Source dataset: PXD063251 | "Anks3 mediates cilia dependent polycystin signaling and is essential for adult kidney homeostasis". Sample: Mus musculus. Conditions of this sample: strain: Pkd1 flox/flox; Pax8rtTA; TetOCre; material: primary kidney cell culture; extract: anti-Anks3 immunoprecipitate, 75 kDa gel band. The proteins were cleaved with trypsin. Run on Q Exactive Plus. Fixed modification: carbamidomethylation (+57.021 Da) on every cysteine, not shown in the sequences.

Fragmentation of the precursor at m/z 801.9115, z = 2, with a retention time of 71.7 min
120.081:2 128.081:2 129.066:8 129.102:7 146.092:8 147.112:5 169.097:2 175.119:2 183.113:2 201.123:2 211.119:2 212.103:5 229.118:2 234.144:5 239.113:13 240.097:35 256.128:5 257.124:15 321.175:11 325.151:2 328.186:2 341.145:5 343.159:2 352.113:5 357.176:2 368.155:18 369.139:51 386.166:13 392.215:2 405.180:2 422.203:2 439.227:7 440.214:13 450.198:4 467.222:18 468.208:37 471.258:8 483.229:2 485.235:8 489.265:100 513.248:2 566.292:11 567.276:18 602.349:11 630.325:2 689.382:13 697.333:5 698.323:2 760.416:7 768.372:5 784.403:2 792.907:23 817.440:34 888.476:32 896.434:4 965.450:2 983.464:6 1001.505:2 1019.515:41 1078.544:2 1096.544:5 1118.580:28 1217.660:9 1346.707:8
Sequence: QQEVVMAGASLPASSK - 99%
Formula: C67H115N19O24S | Monoisotopic mass: 1601.8083 Da | Precursor mass error: +0.1 ppm | Intensity explained: 90% | Organism: Mus musculus | Precursor neutral mass: 1601.808 Da | Stretches of unproven order: none
Matched peaks:
129.066  AG internal
129.102  y1-H2O
147.112  y1
169.097  PA internal
183.113  SL-H2O internal
201.123  SL internal
229.118  EV internal
234.144  y2
239.113  b2-H2O
240.097  b2-NH3
256.128  PAS internal
257.124  b2
321.175  y3
328.186  EVV internal
343.159  PASS internal
357.176  QEV internal
368.155  b3-H2O
369.139  b3-NH3
386.166  b3
392.215  y4
467.222  b4-H2O
468.208  b4-NH3
471.258  y5-H2O
485.235  b4
489.265  y5
566.292  b5-H2O
567.276  b5-NH3
602.349  y6
689.382  y7
697.333  b6-H2O
698.323  b6-NH3
760.416  y8
768.372  b7-H2O
792.907  precursor-H2O 2+
817.440  y9
888.476  y10
896.434  b9-H2O
983.464  b10-H2O
1001.505  y11-H2O
1019.515  y11
1096.544  b11-H2O
1118.580  y12
1217.660  y13
1346.707  y14